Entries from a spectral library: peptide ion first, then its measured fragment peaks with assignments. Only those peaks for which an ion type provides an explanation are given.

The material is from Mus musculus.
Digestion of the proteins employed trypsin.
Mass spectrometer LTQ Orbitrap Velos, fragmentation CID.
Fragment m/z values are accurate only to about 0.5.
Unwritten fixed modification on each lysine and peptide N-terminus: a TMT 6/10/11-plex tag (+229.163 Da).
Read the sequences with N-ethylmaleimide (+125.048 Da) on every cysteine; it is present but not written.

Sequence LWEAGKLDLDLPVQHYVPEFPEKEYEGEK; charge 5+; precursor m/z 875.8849
	376.23 | 36 "y1"
	562.43 | 35 "y3"
	686.66 | 96 "b8(2+)"
	725.85 | 320 "b15(3+)"
	800.67 | 339 "b10(2+)"
	813.17 | 728 "b17(3+)"
	857.12 | 166 "b11(2+)"
	926.61 | 305 "y19(3+)"
	955.51 | 102 "b13(2+)"
	970.74 | 1000 "y12(2+)"
	1019.32 | 225 "b14(2+)"
	1020.29 | 347 "y13(2+)"
	1101.85 | 117 "y14(2+)"
P(correct): 98%

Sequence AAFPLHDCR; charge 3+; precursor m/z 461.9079
	175.09 | 40 "y1"
	308.74 | 135 "b4(2+)"
	328.21 | 607 "y4(2+)"
	354.20 | 52 "b2-H2O"
	365.24 | 21 "b5(2+)"
	372.24 | 106 "b2"
	403.17 | 715 "y2"
	404.17 | 58 "y2 iso1"
	433.21 | 194 "y6(2+)"
	433.84 | 184 "b6(2+)"
	491.32 | 797 "a3 or b7(2+)"
	518.19 | 338 "y3"
	519.28 | 1000 "b3"
	520.27 | 111 "b3 iso1"
	605.48 | 43 "b8(2+)"
	616.44 | 111 "b4"
	655.26 | 638 "y4"
	656.16 | 95 "y4 iso1"
	729.42 | 498 "b5"
	730.44 | 74 "b5 iso1"
	768.27 | 119 "y5"
	769.40 | 15 "y5 iso1"
	865.38 | 38 "y6"
P(correct): 99%

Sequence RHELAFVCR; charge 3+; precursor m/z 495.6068
	175.11 | 109 "y1"
	326.69 | 165 "b3(2+)"
	383.25 | 105 "b4(2+)"
	386.20 | 139 "b1 or y2-NH3"
	418.89 | 190 "b5(2+)"
	481.86 | 1000 "y7(2+)"
	489.59 | 678 "parent-H2O(3+)"
	541.97 | 373 "b7(2+)"
	550.28 | 138 "y8(2+)"
	649.34 | 153 "y4"
	655.79 | 110 "b8(2+)"
	720.34 | 247 "y5"
	833.43 | 236 "y6"
	834.39 | 108 "y6 iso1"
P(correct): 99%